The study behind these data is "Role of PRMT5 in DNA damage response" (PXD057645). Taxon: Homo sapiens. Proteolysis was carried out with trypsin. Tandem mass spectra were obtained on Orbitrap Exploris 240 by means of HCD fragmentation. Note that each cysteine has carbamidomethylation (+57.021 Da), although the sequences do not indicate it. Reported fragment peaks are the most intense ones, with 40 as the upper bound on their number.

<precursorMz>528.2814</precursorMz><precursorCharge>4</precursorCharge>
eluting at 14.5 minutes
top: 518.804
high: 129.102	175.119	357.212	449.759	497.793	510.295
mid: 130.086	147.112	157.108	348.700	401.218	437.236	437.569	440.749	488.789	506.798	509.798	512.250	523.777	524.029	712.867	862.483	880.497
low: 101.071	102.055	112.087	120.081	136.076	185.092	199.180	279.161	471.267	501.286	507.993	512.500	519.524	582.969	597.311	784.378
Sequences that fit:
1. QTQSKIDVHRKENAGAAEK	60%
Measured neutral mass: 2109.096 Da
Ion assignments: 101.071 (a1+), 102.055 (E immonium), 112.087 (R-NH3 immonium), 129.102 (y1-H2O+), 130.086 (y1-NH3+), 147.112 (y1+), 437.236 (y12+++), 437.569 (y12+++ isotope), 523.777 (parent-H2O++++), 524.029 (parent-NH3++++), 597.311 (y11-NH3++), 712.867 (y13++), 784.378 (b7-NH3+)